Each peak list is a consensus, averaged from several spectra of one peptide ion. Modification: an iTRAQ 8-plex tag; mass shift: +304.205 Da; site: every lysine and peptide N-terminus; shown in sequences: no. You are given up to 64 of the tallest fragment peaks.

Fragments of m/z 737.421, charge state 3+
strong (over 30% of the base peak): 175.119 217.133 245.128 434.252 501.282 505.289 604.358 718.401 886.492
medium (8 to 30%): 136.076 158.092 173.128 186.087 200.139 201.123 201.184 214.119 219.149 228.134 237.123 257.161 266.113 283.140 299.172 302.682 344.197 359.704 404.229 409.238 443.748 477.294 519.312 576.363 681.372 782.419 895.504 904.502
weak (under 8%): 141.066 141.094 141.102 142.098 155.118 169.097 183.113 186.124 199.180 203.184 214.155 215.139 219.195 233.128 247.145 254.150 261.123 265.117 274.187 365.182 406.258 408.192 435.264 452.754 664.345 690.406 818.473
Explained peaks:
136.076,immonium Y
158.092,y1-17
173.128,internal SL-28
175.119,y1
183.113,internal SL-18
186.087,internal AN
186.124,internal VN-28
200.139,internal NL-28
201.123,internal SL
214.119,internal VN
215.139,internal LT
217.133,internal PF-28
219.149,internal FV-28
228.134,internal NL
233.128,internal YP-28
237.123,internal TY-28
245.128,internal PF
247.145,internal FV
257.161,y2-17
261.123,internal YP
265.117,internal TY
274.187,y2
299.172,internal LAN
344.197,internal PFV
404.229,y3-17
406.258,a1
408.192,internal YPF
434.252,b1
477.294,a2
501.282,y4-17
505.289,b2
576.363,a3
604.358,b3
664.345,y5-17
681.372,y5
690.406,a4
718.401,b4
782.419,y6
886.492,b6-18
895.504,y7
904.502,b6
Rank 1: EAVNVSLANLLTYPFVR [secure, 99%]
Modifications: only the fixed ones; Intensity explained: 83%

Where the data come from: This sample is of Arabidopsis thaliana origin. Spectra were acquired by HCD fragmentation.